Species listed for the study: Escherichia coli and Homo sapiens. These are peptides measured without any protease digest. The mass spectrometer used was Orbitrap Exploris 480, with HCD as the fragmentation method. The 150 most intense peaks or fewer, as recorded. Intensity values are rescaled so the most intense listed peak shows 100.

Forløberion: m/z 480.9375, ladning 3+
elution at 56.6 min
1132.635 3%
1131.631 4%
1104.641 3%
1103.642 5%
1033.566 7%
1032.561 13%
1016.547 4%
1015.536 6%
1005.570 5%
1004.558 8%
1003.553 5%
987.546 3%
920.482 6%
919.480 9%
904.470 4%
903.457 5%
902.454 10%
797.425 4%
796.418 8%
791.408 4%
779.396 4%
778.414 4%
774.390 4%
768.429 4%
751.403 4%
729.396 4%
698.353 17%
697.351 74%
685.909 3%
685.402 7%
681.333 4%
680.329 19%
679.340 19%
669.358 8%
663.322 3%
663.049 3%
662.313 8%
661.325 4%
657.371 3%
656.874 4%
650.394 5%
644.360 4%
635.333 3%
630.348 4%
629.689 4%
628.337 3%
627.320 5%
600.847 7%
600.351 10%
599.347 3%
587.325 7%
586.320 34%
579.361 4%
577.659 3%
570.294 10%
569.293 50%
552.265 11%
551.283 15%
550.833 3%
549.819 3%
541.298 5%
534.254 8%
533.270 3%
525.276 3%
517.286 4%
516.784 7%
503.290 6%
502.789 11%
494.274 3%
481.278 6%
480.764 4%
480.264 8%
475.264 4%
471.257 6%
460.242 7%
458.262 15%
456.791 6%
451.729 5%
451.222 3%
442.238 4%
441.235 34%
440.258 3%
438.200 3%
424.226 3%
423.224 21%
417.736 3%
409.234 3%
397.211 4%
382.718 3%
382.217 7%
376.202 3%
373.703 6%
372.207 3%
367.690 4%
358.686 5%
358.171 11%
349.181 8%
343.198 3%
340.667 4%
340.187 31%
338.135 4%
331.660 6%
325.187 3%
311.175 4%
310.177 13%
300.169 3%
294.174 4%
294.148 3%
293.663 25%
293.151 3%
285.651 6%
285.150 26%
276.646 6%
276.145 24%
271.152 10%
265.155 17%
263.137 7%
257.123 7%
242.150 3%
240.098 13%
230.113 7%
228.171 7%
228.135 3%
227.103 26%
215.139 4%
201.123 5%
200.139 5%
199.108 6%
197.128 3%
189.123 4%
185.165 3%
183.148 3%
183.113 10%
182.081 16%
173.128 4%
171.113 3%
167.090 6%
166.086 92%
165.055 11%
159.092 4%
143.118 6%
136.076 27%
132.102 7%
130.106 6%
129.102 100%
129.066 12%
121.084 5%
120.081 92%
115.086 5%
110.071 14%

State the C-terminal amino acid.
The residue is tyrosine (Y).

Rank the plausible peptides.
{"KDRPFFAGLVKY": "99%"}

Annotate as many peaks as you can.
ion	m/z
y1	182.081
y2	310.177
y5	579.361
y6	650.394
y10^2+	599.347
b5	644.360
b6	791.408
b8	919.480
b8^2+	460.242
b9	1032.561
b9^2+	516.784
b10	1131.631
y2-NH3	293.151
b2-NH3	227.103
b3-H2O	382.217
b5-NH3	627.320
b6-NH3	774.390
b7-NH3^2+	423.224
b8-NH3	902.454
b8-NH3^2+	451.729
b9-NH3	1015.536
a10	1103.642
precursor-NH3^3+	475.264
AGL internal	242.150
immonium F	120.081
immonium Y	136.076
immonium F 13C	121.084
b9^2+ 13C	517.286
b8-NH3 13C	903.457
b8 13C	920.482
b9-NH3 13C	1016.547
b9 13C	1033.566
a10 13C	1104.641
b10 13C	1132.635